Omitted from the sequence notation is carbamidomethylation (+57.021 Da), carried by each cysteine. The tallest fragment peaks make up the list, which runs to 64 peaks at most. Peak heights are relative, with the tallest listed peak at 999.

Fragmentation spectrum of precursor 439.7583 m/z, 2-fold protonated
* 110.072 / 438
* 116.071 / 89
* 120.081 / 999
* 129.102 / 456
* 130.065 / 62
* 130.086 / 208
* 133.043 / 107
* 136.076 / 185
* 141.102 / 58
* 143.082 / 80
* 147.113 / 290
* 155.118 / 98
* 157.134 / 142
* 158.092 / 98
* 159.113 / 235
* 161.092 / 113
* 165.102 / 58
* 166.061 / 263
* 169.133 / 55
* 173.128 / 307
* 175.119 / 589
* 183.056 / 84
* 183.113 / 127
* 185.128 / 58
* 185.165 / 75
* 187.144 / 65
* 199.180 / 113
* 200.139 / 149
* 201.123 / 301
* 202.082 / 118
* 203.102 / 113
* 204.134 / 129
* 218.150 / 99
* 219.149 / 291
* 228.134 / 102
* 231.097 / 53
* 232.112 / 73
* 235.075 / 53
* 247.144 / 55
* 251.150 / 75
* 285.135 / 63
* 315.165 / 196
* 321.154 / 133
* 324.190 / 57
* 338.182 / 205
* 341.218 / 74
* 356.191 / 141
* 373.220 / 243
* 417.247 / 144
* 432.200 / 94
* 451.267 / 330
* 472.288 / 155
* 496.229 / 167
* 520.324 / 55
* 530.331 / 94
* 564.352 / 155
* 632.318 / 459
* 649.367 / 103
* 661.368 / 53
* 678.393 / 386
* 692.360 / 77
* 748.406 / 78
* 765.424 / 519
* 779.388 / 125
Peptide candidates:
  LSNIIYR [strong, 90%]
  LSNLIYR [very weak, 10%]
The I/L forms fit the peaks equally well.
Calculated monoisotopic mass: 877.5022 Da
Mass error: -0.1 ppm
Bond coverage: 6 of 6
Measured neutral mass: 877.502 Da
Peak assignments for the leading candidate:
* 110.072 / 438 (?)
* 116.071 / 89 (?)
* 120.081 / 999 (?)
* 129.102 / 456 (?)
* 130.065 / 62 (?)
* 130.086 / 208 (?)
* 133.043 / 107 (?)
* 136.076 / 185 (immonium Y)
* 141.102 / 58 (?)
* 143.082 / 80 (?)
* 147.113 / 290 (?)
* 155.118 / 98 (?)
* 157.134 / 142 (?)
* 158.092 / 98 (y1-NH3)
* 159.113 / 235 (?)
* 161.092 / 113 (?)
* 165.102 / 58 (?)
* 166.061 / 263 (?)
* 169.133 / 55 (?)
* 173.128 / 307 (a2)
* 175.119 / 589 (y1)
* 183.056 / 84 (?)
* 183.113 / 127 (b2-H2O)
* 185.128 / 58 (?)
* 185.165 / 75 (?)
* 187.144 / 65 (?)
* 199.180 / 113 (?)
* 200.139 / 149 (?)
* 201.123 / 301 (b2)
* 202.082 / 118 (?)
* 203.102 / 113 (?)
* 204.134 / 129 (?)
* 218.150 / 99 (?)
* 219.149 / 291 (?)
* 228.134 / 102 (?)
* 231.097 / 53 (?)
* 232.112 / 73 (?)
* 235.075 / 53 (?)
* 247.144 / 55 (?)
* 251.150 / 75 (?)
* 285.135 / 63 (?)
* 315.165 / 196 (b3)
* 321.154 / 133 (y2-NH3)
* 324.190 / 57 (?)
* 338.182 / 205 (y2)
* 341.218 / 74 (NII internal)
* 356.191 / 141 (?)
* 373.220 / 243 (?)
* 417.247 / 144 (?)
* 432.200 / 94 (?)
* 451.267 / 330 (y3)
* 472.288 / 155 (?)
* 496.229 / 167 (?)
* 520.324 / 55 (?)
* 530.331 / 94 (?)
* 564.352 / 155 (y4)
* 632.318 / 459 (?)
* 649.367 / 103 (?)
* 661.368 / 53 (y5-NH3)
* 678.393 / 386 (y5)
* 692.360 / 77 (?)
* 748.406 / 78 (?)
* 765.424 / 519 (y6)
* 779.388 / 125 (?)

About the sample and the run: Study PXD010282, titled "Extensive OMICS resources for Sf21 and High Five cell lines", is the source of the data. Organisms in this study: Spodoptera frugiperda and Trichoplusia ni. Experimental condition: strain: Sf21; material: cells; extract: tryptic peptides, high pH reversed-phase prefractionated; method: MaxQuant Andromeda peak list, HCD FTMS. The peptides result from digestion with trypsin. Multiply charged fragments may be listed at their singly charged m/z, since the data were charge-deconvoluted.